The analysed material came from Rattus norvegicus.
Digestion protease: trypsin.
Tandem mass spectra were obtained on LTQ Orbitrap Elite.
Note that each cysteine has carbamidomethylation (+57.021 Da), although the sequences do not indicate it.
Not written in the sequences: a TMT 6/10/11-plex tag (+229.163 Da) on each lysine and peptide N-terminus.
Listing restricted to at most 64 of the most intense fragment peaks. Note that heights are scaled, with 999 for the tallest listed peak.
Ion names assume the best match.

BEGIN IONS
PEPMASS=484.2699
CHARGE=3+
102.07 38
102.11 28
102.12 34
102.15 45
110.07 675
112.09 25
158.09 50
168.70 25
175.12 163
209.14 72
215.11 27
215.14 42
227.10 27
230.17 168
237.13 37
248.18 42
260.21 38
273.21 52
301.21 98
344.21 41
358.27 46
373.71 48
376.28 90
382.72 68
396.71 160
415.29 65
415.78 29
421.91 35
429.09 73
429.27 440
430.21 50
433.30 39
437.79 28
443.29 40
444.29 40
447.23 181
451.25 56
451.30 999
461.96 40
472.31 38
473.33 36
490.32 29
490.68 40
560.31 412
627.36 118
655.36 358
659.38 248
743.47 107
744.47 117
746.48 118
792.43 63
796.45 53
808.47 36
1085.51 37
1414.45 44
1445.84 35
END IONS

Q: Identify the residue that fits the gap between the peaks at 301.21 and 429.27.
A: Gap: 128.06 | Match: glutamine (Q) | Residue mass: 128.06

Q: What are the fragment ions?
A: 110.07 is immonium H; 112.09 is immonium R-NH3; 158.09 is y1-NH3+; 175.12 is y1+; 209.14 is internal-HV-CO; 215.11 is y2-NH3+; 227.10 is internal-PE; 230.17 is intact tag; 237.13 is internal-HV; 273.21 is a1+; 301.21 is b1+; 396.71 is b5++; 429.27 is b2+; 430.21 is y4-NH3+; 447.23 is y4+; 560.31 is y5+; 627.36 is a4+; 655.36 is b4+; 659.38 is y6+

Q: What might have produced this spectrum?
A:
* AQPEHVISQGR (prob. 99%)